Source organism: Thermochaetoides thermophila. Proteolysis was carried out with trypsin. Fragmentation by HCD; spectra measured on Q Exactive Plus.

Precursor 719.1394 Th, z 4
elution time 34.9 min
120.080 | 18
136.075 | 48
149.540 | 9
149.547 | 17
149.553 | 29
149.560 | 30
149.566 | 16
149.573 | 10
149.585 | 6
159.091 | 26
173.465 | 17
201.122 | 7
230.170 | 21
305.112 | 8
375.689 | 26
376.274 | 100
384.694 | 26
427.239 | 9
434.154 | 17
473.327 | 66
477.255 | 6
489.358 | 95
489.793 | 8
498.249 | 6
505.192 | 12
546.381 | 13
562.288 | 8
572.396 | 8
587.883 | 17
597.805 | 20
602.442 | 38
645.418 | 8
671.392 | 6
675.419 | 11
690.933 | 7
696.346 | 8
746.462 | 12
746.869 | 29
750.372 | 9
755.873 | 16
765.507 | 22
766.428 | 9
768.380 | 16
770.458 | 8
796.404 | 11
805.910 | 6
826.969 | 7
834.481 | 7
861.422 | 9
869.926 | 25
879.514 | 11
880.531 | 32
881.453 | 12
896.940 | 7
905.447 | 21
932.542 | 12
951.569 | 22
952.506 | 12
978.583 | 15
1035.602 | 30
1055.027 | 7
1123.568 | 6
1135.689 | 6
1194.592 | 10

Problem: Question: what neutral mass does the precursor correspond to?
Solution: 2872.528 Da, calculated as (m/z − 1.00728) × 4.

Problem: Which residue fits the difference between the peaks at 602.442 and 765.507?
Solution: Spacing 163.065 -> tyrosine (Y), residue mass 163.063.

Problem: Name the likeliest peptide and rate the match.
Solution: [TMT6plex]-HGENTIAGNASQTVEALADYLIK[TMT6plex], 99%

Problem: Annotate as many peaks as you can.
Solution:
376.274,y1
489.358,y2
136.075,imm Y
602.442,y3
880.531,y5
746.869,b13-H2O^2+
384.694,b5^2+
375.689,b5-H2O^2+
869.926,b15^2+
951.569,y6
765.507,y4
905.447,b16^2+
230.170,cleaved tag
597.805,b10^2+
755.873,b13^2+
768.380,b5
952.506,b7
796.404,b14-H2O^2+
1194.592,b10
861.422,b15-NH3^2+
750.372,b5-H2O
562.288,b9^2+
696.346,b12-H2O^2+
201.122,TV internal
1055.027,b19^2+
896.940,b16-NH3^2+
1135.689,y8
1123.568,b9

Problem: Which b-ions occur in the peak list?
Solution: b5, b7, b9, b10, b13, b15, b16 and b19.

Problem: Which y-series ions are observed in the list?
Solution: y1, y2, y3, y4, y5, y6 and y8.